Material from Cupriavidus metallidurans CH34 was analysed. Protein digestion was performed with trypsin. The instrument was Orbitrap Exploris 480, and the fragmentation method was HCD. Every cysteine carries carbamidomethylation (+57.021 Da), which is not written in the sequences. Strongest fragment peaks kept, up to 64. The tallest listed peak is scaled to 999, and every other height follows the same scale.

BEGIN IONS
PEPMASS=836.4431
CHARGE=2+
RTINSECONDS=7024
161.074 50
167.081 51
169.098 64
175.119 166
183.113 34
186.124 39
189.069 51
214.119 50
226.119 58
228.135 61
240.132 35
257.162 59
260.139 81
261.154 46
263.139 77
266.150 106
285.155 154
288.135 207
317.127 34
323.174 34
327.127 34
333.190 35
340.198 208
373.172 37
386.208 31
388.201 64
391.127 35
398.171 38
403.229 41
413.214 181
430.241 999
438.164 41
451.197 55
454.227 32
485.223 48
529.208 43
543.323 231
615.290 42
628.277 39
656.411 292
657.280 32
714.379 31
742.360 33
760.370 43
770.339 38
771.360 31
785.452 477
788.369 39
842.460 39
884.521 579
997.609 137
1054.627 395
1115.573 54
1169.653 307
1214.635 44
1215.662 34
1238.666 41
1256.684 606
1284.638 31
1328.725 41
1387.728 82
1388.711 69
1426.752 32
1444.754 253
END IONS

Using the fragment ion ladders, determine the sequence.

Precursor (2+) at m/z 836.4431: neutral mass 1670.872 Da.

Take water plus a proton (19.018) as the start and read the y series from the C-terminus:
y1 175.119: +156.101 = R
y3 333.190: +158.071 = a gap, perhaps A + S, or G + T
y4 430.241: +97.051 = P
y5 543.323: +113.082 = L/I
y6 656.411: +113.088 = L/I
y7 785.452: +129.041 = E
y8 884.521: +99.069 = V
y9 997.609: +113.088 = L/I
y10 1054.627: +57.018 = G
y11 1169.653: +115.026 = D
y12 1256.684: +87.031 = S
y13 1387.728: +131.044 = M
y14 1444.754: +57.026 = G
Taking the last y ion from MH+ leaves 227.12 = a gap, perhaps A + R, or L/I + N, or Q + V

b ladder as read from the N-terminus, with a proton (1.007) as the base:
b? 228.135: +227.128 = a gap, perhaps A + R, or L/I + N, or Q + V
b? 285.155: +57.020 = G
b? 788.369: +503.214 = a gap of unknown composition

That gives [227.128]GMSDGLVELLP[158.071]R; these steps do not settle the rest. Leu and Ile weigh the same, so both are written L.

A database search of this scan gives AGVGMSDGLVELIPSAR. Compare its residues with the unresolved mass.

227.128 Da is AGV, whose residues add up to 227.127.
158.071 Da is SA, whose residues add up to 158.069.
Peptide mass: 1670.866 Da (calculated).

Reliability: 99%
Peak identities: 161.07: int. GM-CO, 175.12: y1, 189.07: int. GM, 214.12: int. GVG, 228.14: b3, 257.16: a4, 285.16: b4, 333.19: y3, 373.17: int. SDGL, 391.13: int. GMSD, 413.21: y4-NH3, 430.24: y4, 485.22: b6-H2O, 543.32: y5, 656.41: y6, 760.37: a9, 785.45: y7, 788.37: b9, 884.52: y8, 997.61: y9, 1054.63: y10, 1169.65: y11, 1238.67: y12-H2O, 1256.68: y12, 1387.73: y13, 1444.75: y14